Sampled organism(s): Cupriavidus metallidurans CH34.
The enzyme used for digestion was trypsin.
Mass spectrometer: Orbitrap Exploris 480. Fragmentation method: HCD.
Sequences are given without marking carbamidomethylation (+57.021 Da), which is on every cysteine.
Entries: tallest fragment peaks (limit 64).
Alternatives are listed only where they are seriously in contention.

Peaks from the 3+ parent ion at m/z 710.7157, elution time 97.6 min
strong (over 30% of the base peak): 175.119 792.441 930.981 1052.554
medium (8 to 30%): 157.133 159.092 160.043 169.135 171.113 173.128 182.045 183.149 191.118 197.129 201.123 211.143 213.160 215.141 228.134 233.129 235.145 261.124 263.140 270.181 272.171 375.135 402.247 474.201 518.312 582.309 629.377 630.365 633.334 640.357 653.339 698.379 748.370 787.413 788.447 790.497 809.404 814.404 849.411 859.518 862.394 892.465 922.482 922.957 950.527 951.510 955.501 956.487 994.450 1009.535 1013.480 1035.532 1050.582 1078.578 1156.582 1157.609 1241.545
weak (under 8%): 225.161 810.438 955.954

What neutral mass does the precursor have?
2129.125 Da = 3 × (m/z − 1.00728).

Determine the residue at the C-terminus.
R (arginine).

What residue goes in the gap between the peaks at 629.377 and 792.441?
Delta = 163.064; match: tyrosine (Y) (residue mass 163.063).

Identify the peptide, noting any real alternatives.
  LGVPRPVACQPYYNLLNR [0.99]

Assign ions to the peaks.
175.119 [y1], 402.247 [y3], 629.377 [y5], 792.441 [y6], 955.501 [y7], 1052.554 [y8], 930.981 [y15(2+)], 171.113 [b2], 270.181 [b3], 790.497 [b8], 950.527 [b9], 1078.578 [b10], 1035.532 [y8-NH3], 169.135 [int. VP-CO], 197.129 [int. VP], 228.134 [int. NL], 233.129 [int. PY-CO], 261.124 [int. PY]

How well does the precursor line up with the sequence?
theoretical_mz=710.7141; error=+2.3 ppm.

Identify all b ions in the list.
b2, b3, b8, b9 and b10.

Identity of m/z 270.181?
m/z 270.181 is assigned as b3, that is, the first 3 residues (LGV), charge 1+.